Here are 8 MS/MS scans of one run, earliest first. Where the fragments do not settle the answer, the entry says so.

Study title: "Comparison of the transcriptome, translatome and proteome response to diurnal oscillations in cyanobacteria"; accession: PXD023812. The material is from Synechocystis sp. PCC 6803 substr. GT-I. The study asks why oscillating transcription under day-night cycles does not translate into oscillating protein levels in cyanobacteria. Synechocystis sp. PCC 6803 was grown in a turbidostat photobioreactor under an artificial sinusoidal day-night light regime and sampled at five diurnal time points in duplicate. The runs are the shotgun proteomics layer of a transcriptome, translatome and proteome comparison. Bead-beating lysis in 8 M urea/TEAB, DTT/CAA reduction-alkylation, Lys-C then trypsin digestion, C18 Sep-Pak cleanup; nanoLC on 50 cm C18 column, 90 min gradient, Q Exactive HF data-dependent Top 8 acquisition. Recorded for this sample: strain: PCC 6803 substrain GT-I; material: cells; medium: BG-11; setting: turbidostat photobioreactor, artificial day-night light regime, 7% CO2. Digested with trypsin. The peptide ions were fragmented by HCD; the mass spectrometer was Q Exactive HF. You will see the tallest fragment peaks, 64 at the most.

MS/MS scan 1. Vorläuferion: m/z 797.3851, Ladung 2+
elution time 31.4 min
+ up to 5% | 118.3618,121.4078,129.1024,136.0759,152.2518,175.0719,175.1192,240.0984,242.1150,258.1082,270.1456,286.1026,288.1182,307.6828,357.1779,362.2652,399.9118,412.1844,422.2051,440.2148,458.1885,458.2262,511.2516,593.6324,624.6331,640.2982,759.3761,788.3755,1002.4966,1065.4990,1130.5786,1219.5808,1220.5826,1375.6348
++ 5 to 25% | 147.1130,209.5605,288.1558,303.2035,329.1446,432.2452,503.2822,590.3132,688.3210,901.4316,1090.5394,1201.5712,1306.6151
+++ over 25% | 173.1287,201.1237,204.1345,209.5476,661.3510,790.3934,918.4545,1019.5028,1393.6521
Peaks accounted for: 129.1024 (y1-18), 147.1130 (y1), 173.1287 (a2), 175.0719 (internal-SS), 201.1237 (b2), 204.1345 (y2), 240.0984 (internal-QE-18), 258.1082 (internal-QE), 270.1456 (b3-18), 288.1182 (internal-ST(fo)A), 288.1558 (b3), 303.2035 (y3), 329.1446 (internal-QEA), 357.1779 (b4-18), 432.2452 (y4), 503.2822 (y5), 590.3132 (y6), 661.3510 (y7), 688.3210 (y14-18^2+), 788.3755 (p-18^2+), 790.3934 (y8), 901.4316 (y9-17), 918.4545 (y9), 1019.5028 (y10), 1090.5394 (y11), 1201.5712 (y12-18), 1219.5808 (y12), 1220.5826 (y12 13C), 1306.6151 (y13), 1375.6348 (y14-18), 1393.6521 (y14)
Candidates:
1. SLSST(fo)ATQEASAEVGK - 0.90
Elemental formula: C64H108N18O29 | Theoretical neutral mass: 1592.7530 Da

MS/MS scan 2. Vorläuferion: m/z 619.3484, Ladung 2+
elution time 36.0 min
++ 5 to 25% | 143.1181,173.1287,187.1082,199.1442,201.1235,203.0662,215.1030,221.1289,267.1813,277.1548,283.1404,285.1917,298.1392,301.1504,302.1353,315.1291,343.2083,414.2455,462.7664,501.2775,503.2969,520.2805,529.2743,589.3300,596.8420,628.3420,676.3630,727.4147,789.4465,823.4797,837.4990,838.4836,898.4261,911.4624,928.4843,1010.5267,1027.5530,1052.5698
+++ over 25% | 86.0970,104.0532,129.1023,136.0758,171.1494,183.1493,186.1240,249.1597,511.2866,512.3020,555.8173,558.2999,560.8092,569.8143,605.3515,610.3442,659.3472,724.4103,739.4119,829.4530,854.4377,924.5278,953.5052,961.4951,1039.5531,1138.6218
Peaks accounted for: none
Candidates: unassigned

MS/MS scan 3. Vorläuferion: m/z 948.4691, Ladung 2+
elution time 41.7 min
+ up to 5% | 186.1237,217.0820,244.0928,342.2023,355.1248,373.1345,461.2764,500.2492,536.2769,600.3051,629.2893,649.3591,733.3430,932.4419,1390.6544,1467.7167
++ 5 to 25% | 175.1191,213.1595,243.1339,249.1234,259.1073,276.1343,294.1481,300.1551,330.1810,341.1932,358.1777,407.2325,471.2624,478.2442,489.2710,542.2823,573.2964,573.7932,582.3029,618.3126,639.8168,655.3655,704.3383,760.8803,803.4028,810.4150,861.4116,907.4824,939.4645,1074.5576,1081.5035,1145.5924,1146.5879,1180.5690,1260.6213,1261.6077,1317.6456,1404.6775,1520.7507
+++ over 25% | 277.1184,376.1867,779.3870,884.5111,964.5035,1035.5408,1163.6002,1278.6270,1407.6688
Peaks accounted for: 175.1191 (y1), 186.1237 (internal-GK), 213.1595 (internal-VL), 243.1339 (internal-LE), 244.0928 (internal-N(deam)Q), 249.1234 (a2), 259.1073 (b2-18), 277.1184 (b2), 342.2023 (internal-VLE), 355.1248 (internal-EN(deam)Q-18), 358.1777 (b3-18), 373.1345 (internal-EN(deam)Q), 376.1867 (b3), 461.2764 (a4), 471.2624 (b4-18), 478.2442 (y4), 489.2710 (b4), 573.2964 (y11-18^2+), 573.7932 (y11-17^2+), 582.3029 (y11^2+), 600.3051 (b5-18), 618.3126 (b5), 639.8168 (y12^2+), 704.3383 (y13^2+), 733.3430 (b6), 760.8803 (y14^2+), 779.3870 (y7), 810.4150 (y15^2+), 907.4824 (y8), 932.4419 (b8), 939.4645 (p-18^2+), 964.5035 (y9), 1035.5408 (y10), 1145.5924 (y11-18), 1146.5879 (y11-18 13C), 1163.6002 (y11), 1260.6213 (y12-18), 1261.6077 (y12-17), 1278.6270 (y12), 1390.6544 (y13-17), 1407.6688 (y13), 1520.7507 (y14)
Candidates:
1. EFVLEN(deam)QAGKPGFTAMR - 0.99
Elemental formula: C84H130N22O26S | Theoretical neutral mass: 1894.9247 Da

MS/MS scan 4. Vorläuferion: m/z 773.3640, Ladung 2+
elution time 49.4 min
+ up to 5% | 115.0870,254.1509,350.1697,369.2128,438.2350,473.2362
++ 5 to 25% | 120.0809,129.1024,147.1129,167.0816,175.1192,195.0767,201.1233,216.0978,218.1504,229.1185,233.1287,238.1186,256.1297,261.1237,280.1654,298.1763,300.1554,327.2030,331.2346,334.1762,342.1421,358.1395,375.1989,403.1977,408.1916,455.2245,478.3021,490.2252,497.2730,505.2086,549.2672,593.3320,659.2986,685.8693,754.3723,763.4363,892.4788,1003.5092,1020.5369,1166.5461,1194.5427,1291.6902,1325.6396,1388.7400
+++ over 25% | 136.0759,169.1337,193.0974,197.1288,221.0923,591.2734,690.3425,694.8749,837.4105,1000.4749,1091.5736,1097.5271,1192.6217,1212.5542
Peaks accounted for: 120.0809 (F immonium), 136.0759 (Y immonium), 175.1192 (y1), 193.0974 (a2), 201.1233 (internal-VT), 221.0923 (b2), 229.1185 (internal-IS(fo)), 233.1287 (internal-PY-28), 261.1237 (internal-PY), 334.1762 (b3), 375.1989 (y3), 408.1916 (internal-PYF), 490.2252 (y4), 549.2672 (y9^2+), 591.2734 (y5), 690.3425 (y6), 837.4105 (y7), 1000.4749 (y8), 1097.5271 (y9), 1194.5427 (y10-18), 1212.5542 (y10), 1325.6396 (y11)
Candidates:
1. GYIS(fo)PYFVTDAER - 0.90
Elemental formula: C71H100N16O23 | Theoretical neutral mass: 1544.7147 Da

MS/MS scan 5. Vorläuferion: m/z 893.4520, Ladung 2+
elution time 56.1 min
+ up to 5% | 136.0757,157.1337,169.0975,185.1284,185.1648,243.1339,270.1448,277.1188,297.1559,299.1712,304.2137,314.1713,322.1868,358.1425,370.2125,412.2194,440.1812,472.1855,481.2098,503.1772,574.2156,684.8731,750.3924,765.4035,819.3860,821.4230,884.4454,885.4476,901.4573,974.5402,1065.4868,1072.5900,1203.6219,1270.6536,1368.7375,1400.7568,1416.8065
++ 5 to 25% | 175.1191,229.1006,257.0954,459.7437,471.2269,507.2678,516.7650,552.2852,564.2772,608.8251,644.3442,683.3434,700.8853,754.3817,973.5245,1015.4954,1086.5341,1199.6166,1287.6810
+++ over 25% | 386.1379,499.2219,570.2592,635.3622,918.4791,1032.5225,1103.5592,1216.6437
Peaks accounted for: 157.1337 (internal-LA-28), 169.0975 (internal-PA), 175.1191 (y1), 185.1284 (internal-LA), 229.1006 (a2), 243.1339 (internal-IE), 257.0954 (b2), 299.1712 (internal-IAN), 314.1713 (internal-ELA), 322.1868 (y2), 358.1425 (a3), 386.1379 (b3), 412.2194 (internal-PADK), 459.7437 (y8^2+), 471.2269 (a4), 481.2098 (b4-18), 499.2219 (b4), 507.2678 (y4), 516.7650 (y9^2+), 552.2852 (y10^2+), 570.2592 (b5), 608.8251 (y11^2+), 635.3622 (y5), 644.3442 (y12^2+), 683.3434 (b6), 700.8853 (y13^2+), 750.3924 (y6), 754.3817 (b7), 765.4035 (y14^2+), 821.4230 (y7), 884.4454 (p-18^2+), 901.4573 (y8-17), 918.4791 (y8), 1015.4954 (y9-17), 1032.5225 (y9), 1086.5341 (y10-17), 1103.5592 (y10), 1199.6166 (y11-17), 1216.6437 (y11), 1270.6536 (y12-17), 1287.6810 (y12), 1400.7568 (y13)
Candidates:
1. C(pyrocam)IELAIANPADKGQFR - 0.75
2. something else - 0.25

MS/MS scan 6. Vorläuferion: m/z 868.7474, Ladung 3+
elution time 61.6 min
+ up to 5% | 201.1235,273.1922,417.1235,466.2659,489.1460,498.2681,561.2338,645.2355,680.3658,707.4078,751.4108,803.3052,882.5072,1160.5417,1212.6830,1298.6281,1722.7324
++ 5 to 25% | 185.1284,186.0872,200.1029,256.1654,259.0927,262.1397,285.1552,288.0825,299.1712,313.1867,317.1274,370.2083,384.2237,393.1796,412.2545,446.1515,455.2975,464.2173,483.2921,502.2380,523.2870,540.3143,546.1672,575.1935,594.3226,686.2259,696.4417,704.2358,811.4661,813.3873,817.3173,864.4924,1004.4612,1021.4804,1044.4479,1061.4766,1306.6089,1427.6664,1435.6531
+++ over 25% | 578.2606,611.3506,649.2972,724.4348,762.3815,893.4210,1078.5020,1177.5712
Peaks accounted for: 185.1284 (b2), 186.0872 (internal-GQ), 200.1029 (internal-AQ), 201.1235 (internal-IS), 256.1654 (b3), 259.0927 (internal-EE), 262.1397 (y2), 285.1552 (internal-QVG), 288.0825 (internal-GN(deam)D), 299.1712 (internal-AQV), 313.1867 (internal-IAQ), 317.1274 (internal-GQM), 370.2083 (internal-IANA), 384.2237 (b4), 393.1796 (y3), 412.2545 (internal-IAQV), 417.1235 (internal-GN(deam)DE), 455.2975 (a5), 464.2173 (y4), 466.2659 (b5-17), 483.2921 (b5), 489.1460 (internal-N(deam)DEE), 502.2380 (y9-18^2+), 523.2870 (b6-17), 540.3143 (b6), 561.2338 (y5-17), 578.2606 (y5), 594.3226 (b7-17), 611.3506 (b7), 649.2972 (y6), 696.4417 (a8), 707.4078 (b8-17), 724.4348 (b8), 762.3815 (y7), 811.4661 (b9), 864.4924 (b10-18), 882.5072 (b10), 893.4210 (y8), 1004.4612 (y9-17), 1021.4804 (y9), 1061.4766 (y21^2+), 1078.5020 (y10), 1160.5417 (y11-17), 1177.5712 (y11), 1298.6281 (b14), 1306.6089 (y12), 1427.6664 (b15), 1435.6531 (y13), 1722.7324 (y16)
Candidates:
1. AIAQVGAISAGN(deam)DEEVGQMIANAMDK - 0.95
Elemental formula: C107H178N30O41S2 | Theoretical neutral mass: 2603.2207 Da

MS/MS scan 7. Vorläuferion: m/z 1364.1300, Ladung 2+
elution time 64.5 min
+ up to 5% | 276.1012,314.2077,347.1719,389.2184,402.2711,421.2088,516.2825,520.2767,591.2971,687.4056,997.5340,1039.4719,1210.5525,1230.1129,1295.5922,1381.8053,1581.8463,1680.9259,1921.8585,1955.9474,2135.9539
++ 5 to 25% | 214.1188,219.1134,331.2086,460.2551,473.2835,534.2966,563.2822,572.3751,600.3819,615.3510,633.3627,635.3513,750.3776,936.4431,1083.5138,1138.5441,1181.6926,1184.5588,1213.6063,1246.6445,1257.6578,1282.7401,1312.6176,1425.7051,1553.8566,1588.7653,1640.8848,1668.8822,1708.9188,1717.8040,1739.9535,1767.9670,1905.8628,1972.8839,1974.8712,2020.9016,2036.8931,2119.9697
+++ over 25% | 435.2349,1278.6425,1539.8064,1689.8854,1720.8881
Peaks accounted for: 219.1134 (b2), 276.1012 (internal-GAM(ox)), 389.2184 (b4), 435.2349 (y3), 460.2551 (b5), 635.3513 (y5), 750.3776 (y6), 936.4431 (y8), 1083.5138 (y9), 1184.5588 (y10), 1295.5922 (y11-17), 1312.6176 (y11), 1425.7051 (y12), 1588.7653 (y13), 1717.8040 (y14), 1905.8628 (y16), 2020.9016 (y17), 2119.9697 (y18)
Candidates:
1. AFIGAM(ox)VN(deam)GMEYLQTFGEDTVPYR as its M+1 isotope - 0.90
Elemental formula: C122H180N28O39S2 | Theoretical neutral mass: 2725.2404 Da

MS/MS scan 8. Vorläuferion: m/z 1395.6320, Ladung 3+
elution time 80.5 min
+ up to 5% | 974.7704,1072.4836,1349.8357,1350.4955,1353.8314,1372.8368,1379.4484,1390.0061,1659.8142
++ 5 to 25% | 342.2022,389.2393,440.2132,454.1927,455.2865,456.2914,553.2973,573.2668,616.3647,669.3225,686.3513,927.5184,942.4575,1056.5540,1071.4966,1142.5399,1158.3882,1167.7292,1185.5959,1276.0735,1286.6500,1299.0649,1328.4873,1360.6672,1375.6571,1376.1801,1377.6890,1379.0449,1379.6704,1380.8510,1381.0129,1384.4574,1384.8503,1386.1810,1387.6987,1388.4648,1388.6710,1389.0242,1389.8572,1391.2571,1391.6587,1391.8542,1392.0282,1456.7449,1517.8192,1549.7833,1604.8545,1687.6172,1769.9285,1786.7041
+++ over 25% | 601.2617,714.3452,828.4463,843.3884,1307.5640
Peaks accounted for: 342.2022 (internal-IEV), 389.2393 (y3), 440.2132 (internal-PDNL), 454.1927 (b4-18), 553.2973 (internal-PDNLI), 601.2617 (b5-18), 616.3647 (y5), 714.3452 (b6-18), 828.4463 (y7), 843.3884 (b7-18), 927.5184 (y8), 942.4575 (b8-18), 1056.5540 (y9), 1071.4966 (b9-18), 1072.4836 (b9-17), 1142.5399 (b10-18), 1185.5959 (y10), 1286.6500 (y11), 1360.6672 (a12), 1388.6710 (b12), 1456.7449 (y13)
Candidates:
1. Q(deam)DLNFIEVEALDAQPGDTFMMC(cam)SDGLTEEVPDNLIEK - 0.60
2. QDLN(deam)FIEVEALDAQPGDTFMMC(cam)SDGLTEEVPDNLIEK - 0.30